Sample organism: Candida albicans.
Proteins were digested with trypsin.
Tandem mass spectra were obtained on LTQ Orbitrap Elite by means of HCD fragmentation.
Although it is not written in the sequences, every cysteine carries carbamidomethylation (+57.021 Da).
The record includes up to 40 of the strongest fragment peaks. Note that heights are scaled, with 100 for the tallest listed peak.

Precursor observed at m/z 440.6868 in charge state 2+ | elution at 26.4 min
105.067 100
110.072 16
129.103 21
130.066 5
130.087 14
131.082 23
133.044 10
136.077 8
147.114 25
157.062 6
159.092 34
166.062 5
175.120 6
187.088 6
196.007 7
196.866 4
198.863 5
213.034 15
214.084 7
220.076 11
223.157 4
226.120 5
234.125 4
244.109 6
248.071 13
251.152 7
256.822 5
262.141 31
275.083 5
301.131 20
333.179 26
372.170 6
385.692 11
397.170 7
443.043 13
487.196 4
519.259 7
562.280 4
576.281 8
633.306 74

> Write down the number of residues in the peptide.
The peptide has 8 residues.

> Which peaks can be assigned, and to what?
mz,ion
147.114,y1+ +K
262.141,y2+ +D
333.179,y3+ +A
519.259,y4+ +W
576.281,y5+ +G
633.306,y6+ +G
397.170,y7++ +C
248.071,b2+ +SC
129.103,y1-H2O+
130.087,y1-NH3+
220.076,a2+
244.109,int GW
275.083,int CGG
301.131,int GGW
372.170,int GGWA
133.044,immonium C(cam)
159.092,immonium W

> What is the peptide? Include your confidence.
{"SCGGWADK": "99%"}

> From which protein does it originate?
Aldehyde dehydrogenase (NAD(P)(+)) (ALD5, A0A1D8PGT5), residues 132 to 139.

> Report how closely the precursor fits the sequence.
Error in ppm: +5.2 (calculated m/z 440.6845).